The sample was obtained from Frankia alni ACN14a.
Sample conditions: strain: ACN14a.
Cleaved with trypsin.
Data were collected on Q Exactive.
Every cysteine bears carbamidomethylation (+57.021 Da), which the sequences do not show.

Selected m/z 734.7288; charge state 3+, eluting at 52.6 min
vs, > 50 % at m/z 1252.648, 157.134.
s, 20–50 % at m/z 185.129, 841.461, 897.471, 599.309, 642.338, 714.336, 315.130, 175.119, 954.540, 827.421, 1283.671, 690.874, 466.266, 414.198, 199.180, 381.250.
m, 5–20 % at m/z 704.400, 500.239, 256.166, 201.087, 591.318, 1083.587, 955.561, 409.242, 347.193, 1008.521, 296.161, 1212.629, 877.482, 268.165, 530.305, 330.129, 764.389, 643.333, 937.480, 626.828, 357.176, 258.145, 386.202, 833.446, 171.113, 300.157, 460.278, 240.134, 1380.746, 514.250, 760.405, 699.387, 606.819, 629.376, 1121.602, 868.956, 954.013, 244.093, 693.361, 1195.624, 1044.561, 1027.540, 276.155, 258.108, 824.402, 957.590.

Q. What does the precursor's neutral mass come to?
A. Using (m/z − 1.00728) × 3, the mass is 2201.165 Da.

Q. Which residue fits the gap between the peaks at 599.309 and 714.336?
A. For a gap of 115.027, the match is aspartate (D), with residue mass 115.027.

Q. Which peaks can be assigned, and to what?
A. 175.12 (y1); 500.24 (y4); 599.31 (y5); 300.16 (y5^2); 714.34 (y6); 827.42 (y7); 1027.54 (y9); 1252.65 (y12); 626.83 (y12^2); 1380.75 (y13); 690.87 (y13^2); 833.45 (y16^2); 868.96 (y17^2); 897.47 (y18^2); 954.01 (y19^2); 296.16 (b3); 409.24 (b4); 466.27 (b5); 268.17 (a3); 381.25 (a4); 244.09 (int GAD); 258.11 (int ADA); 315.13 (int GADA); 357.18 (int IGAD)

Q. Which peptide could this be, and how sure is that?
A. [Gln->pyro-Glu]-QAIIGADAVKPGATVIDVGMHR [99%]

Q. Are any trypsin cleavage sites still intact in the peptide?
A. None.